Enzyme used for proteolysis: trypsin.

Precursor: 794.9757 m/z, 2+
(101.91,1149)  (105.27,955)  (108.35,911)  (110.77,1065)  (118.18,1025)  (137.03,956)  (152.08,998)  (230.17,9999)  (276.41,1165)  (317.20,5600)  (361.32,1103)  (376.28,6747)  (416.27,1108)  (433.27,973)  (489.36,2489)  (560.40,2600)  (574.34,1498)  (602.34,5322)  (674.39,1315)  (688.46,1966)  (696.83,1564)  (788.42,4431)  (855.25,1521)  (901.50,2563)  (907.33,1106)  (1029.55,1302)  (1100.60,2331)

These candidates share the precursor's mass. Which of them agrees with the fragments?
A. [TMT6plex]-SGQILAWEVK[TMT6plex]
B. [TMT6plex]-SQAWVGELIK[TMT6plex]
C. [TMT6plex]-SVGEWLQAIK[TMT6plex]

Final answer: C, [TMT6plex]-SVGEWLQAIK[TMT6plex]. A count of matched b and y ions gives 2 for A, 4 for B and 11 for C.

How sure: secure
Peaks accounted for: 230.17 [cleaved tag]; 376.28 [y1+]; 317.20 [b1+]; 602.34 [b4+]; 788.42 [b5+]; 560.40 [y3+]; 901.50 [b6+]; 489.36 [y2+]; 1100.60 [b8+]; 688.46 [y4+]; 574.34 [a4+]; 1029.55 [b7+]; 416.27 [b2+]